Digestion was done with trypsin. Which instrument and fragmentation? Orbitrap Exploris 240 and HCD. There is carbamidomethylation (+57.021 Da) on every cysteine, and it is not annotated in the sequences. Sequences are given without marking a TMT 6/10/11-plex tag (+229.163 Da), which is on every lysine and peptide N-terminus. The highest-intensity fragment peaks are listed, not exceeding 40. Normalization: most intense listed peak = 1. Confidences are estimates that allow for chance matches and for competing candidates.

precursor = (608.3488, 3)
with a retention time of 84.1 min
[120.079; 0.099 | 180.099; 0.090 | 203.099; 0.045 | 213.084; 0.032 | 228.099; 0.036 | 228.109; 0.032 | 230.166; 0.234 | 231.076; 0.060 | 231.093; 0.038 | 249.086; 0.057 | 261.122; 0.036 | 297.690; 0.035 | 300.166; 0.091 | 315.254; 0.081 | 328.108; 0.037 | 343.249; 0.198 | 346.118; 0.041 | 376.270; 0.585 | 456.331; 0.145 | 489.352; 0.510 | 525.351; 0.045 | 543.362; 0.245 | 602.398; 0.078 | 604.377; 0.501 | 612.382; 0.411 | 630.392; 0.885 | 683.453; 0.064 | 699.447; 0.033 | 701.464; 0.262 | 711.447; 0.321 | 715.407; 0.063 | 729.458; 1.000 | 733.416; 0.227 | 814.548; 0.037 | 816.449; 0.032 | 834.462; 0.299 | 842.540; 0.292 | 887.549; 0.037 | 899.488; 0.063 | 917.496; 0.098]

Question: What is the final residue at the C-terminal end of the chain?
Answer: Lysine, symbol K.

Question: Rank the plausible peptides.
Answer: IISSVIM[Oxidation]TEDIK (firm)

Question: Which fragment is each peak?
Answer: 203.099 is int(TE-CO); 213.084 is int(TE-H2O); 230.166 is intact tag; 231.076 is int(M[Oxidation]T-H2O); 231.093 is int(TE); 249.086 is int(M[Oxidation]T); 261.122 is int(IM[Oxidation]); 315.254 is a1+; 328.108 is int(TED-H2O); 343.249 is b1+; 346.118 is int(TED); 376.270 is y1+; 456.331 is b2+; 489.352 is y2+; 525.351 is b3-H2O+; 543.362 is b3+; 602.398 is a4+; 604.377 is y3+; 612.382 is b4-H2O+; 630.392 is b4+; 701.464 is a5+; 711.447 is b5-H2O+; 715.407 is y4-H2O+; 729.458 is b5+; 733.416 is y4+; 814.548 is a6+; 816.449 is y5-H2O+; 834.462 is y5+; 842.540 is b6+; 917.496 is y6-CH4SO+

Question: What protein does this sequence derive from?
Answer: Eukaryotic translation initiation factor 4 gamma 1 (Eif4g1, Q6NZJ6), residues 719 to 730.

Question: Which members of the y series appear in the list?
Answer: y1, y2, y3, y4 and y5.